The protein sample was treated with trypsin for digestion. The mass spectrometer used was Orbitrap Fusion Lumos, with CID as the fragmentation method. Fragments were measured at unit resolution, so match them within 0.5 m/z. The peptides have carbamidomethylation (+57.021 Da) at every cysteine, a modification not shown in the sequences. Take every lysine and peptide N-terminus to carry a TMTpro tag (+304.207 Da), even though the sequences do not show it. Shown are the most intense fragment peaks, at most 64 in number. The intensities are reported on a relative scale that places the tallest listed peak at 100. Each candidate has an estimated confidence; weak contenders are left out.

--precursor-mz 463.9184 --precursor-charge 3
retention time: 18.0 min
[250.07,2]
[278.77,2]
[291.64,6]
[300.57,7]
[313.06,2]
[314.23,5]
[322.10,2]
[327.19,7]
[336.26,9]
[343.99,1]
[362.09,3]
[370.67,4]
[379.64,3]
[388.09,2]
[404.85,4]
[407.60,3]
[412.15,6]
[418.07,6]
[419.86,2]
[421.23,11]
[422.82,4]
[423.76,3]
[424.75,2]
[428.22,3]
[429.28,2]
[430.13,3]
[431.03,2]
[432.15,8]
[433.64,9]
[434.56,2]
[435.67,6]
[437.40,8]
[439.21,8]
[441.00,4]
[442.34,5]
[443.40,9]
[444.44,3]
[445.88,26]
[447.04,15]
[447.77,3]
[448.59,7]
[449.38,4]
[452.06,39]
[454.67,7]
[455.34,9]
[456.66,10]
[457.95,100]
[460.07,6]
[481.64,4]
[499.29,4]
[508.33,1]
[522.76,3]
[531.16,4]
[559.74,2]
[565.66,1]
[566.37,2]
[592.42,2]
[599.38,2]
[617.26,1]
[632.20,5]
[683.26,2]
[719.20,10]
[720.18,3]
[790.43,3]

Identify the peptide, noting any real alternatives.
1. GHTASTAPSTR (95%)

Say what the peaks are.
[(531.16, "y5"), (632.20, "y6"), (719.20, "y7"), (790.43, "y8"), (362.09, "b1"), (499.29, "b2"), (336.26, "b4++"), (437.40, "y9-H2O++"), (421.23, "b6-H2O++"), (456.66, "b7-H2O++"), (457.95, "parent-H2O+++"), (720.18, "y7 M+1")]